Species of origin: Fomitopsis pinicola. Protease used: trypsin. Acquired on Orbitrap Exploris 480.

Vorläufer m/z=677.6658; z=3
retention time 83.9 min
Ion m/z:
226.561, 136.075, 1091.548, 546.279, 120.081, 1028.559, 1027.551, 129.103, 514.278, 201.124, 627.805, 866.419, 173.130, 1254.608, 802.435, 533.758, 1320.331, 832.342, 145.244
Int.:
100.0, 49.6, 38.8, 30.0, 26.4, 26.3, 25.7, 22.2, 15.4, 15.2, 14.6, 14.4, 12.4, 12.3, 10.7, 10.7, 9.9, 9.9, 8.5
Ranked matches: {"LSDNFSIYPQFM(ox)FHLR": "good"}
Elemental formula: C95H135N23O25S
Calculated monoisotopic mass: 2029.9720 Da
Precursor error: +1.7 ppm
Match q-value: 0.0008
Precursor neutral mass: 2029.976 Da
Peak assignments:
  866.419 y6
  1091.548 y8
  546.279 y8²⁺
  1254.608 y9
  627.805 y9²⁺
  201.124 b2
  802.435 y6-CH4SO
  1027.551 y8-CH4SO
  514.278 y8-CH4SO²⁺
  173.130 a2
  120.081 immonium F
  136.075 immonium Y
  1028.559 y8-CH4SO iso1